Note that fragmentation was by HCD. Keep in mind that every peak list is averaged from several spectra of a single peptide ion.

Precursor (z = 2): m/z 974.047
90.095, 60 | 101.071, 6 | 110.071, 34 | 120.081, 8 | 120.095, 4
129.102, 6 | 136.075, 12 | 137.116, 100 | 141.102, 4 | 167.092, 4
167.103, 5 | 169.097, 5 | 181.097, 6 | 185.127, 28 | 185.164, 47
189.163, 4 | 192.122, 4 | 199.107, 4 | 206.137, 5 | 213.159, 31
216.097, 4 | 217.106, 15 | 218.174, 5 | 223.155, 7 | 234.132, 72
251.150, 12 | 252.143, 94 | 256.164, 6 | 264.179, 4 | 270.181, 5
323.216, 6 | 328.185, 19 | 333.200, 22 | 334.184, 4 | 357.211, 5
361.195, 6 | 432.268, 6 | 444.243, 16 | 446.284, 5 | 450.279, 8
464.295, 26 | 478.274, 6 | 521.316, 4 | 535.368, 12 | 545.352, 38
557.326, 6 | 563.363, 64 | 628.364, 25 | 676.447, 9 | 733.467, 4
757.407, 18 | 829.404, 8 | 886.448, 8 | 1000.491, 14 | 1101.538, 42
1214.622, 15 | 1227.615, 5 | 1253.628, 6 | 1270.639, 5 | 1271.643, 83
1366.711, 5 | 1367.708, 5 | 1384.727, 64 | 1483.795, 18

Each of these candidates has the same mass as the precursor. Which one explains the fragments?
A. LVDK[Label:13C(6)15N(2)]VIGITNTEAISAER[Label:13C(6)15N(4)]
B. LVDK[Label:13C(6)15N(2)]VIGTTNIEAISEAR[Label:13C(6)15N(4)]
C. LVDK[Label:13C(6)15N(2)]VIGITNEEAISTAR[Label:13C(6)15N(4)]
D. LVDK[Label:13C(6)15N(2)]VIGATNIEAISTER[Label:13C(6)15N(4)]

LVDK[Label:13C(6)15N(2)]VIGITNEEAISTAR[Label:13C(6)15N(4)] (C).

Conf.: 99%
Fragment annotation: 185.127 -> y1, 185.164 -> a2, 213.159 -> b2, 216.097 -> TN internal, 252.143 -> DK[Label:13C(6)15N(2)] internal, 256.164 -> y2, 270.181 -> VIG internal, 328.185 -> b3, 357.211 -> y3, 444.243 -> y4, 446.284 -> b4-18, 450.279 -> VDK[Label:13C(6)15N(2)]V internal, 464.295 -> b4, 535.368 -> a5, 545.352 -> b5-18, 557.326 -> y5, 563.363 -> b5, 628.364 -> y6, 676.447 -> b6, 733.467 -> b7, 757.407 -> y7, 886.448 -> y8, 1000.491 -> y9, 1101.538 -> y10, 1214.622 -> y11, 1253.628 -> y12-18, 1271.643 -> y12, 1366.711 -> y13-18, 1367.708 -> y13-17, 1384.727 -> y13, 1483.795 -> y14